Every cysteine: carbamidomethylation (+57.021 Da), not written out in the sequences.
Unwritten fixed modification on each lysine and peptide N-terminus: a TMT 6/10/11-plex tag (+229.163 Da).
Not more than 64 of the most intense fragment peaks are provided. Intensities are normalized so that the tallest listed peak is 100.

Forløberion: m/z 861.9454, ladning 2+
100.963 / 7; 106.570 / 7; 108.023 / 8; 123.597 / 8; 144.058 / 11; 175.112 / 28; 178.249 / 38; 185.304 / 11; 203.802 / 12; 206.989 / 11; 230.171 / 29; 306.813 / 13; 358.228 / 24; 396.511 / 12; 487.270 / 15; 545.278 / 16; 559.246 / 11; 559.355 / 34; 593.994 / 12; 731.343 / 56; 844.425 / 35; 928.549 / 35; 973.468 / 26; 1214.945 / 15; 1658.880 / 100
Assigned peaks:
230.171  cleaved tag
358.228  b1
487.270  b2
545.278  y9-H2O++
731.343  b4
844.425  b5
928.549  y8-CH4SO
973.468  b6
Possible peptides:
#1 QEEDLETM(+15.99)TILR | 0.90
Modified residues: oxidation on M8 | Chemical formula: C69[13C]4H124N17[15N]O27S | Calculated mass: 1721.8709 Da | Mass error: +3.1 ppm | Matched intensity: 41% | Protein: Optineurin (OPTN, Q96CV9) | Residues: 454-465 | Taxon: Homo sapiens | Measured neutral mass: 1721.876 Da | Residues whose order the peaks leave open: E3-D4, T7-R12

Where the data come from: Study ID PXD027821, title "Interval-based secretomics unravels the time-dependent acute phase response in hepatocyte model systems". The sample comes from Homo sapiens. Recorded for this sample: material: secretome (cell culture supernatant). The protease here was trypsin. Instrument | Q Exactive.